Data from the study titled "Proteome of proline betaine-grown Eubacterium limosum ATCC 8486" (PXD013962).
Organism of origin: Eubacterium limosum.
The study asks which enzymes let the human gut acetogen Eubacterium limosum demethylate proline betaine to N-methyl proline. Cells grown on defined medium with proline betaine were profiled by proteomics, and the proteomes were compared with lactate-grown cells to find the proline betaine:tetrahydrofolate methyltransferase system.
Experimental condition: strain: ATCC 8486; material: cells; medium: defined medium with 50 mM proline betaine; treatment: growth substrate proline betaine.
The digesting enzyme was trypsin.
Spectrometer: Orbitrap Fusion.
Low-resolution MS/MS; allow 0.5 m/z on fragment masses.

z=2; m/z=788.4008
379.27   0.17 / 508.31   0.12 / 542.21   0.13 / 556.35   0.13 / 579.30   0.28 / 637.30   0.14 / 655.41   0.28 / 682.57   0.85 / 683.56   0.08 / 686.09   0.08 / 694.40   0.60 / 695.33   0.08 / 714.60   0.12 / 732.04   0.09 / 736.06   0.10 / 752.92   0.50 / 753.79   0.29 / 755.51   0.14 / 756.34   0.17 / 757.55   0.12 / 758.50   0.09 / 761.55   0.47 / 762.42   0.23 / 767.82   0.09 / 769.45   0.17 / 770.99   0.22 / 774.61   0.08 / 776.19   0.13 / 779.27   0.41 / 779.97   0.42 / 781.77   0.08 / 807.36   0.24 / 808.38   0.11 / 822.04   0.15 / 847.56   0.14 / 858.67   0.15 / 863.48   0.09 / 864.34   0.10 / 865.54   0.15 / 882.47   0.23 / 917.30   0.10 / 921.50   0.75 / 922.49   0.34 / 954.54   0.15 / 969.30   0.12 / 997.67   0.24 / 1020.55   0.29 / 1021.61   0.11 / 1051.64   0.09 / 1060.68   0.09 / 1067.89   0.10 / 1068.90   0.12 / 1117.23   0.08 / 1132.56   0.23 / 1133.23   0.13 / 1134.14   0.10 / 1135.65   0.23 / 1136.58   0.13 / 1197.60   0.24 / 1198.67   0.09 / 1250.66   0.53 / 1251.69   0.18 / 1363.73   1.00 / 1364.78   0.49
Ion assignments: {"379.27": "y3 +TMK", "508.31": "y4 +E", "579.30": "y5 +A", "694.40": "y6 +D", "807.36": "y7 +L", "921.50": "y8 +N", "1020.55": "y9 +V", "1135.65": "y10 +D", "1250.66": "y11 +D", "1363.73": "y12 +L", "682.57": "y12²⁺", "732.04": "y13²⁺ +V", "556.35": "b5", "655.41": "b6 +V", "769.45": "b7 +N", "882.47": "b8 +L", "997.67": "b9 +D", "1197.60": "b11 +AE", "865.54": "b8-NH3", "1051.64": "b10-NH3", "779.27": "parent-H2O²⁺", "695.33": "y6 iso1", "808.38": "y7 iso1", "922.49": "y8 iso1", "1021.61": "y9 iso1", "1136.58": "y10 iso1", "1198.67": "b11 iso1", "1251.69": "y11 iso1", "1364.78": "y12 iso1"}
Assignment: IVLDDVNLDAETMK (confident)
PTMs: none | Chemical formula: C67H114N16O25S | Precursor error: +0.6 ppm | Matched intensity: 61% | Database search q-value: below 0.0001 | Stretches of unproven order: T12-K14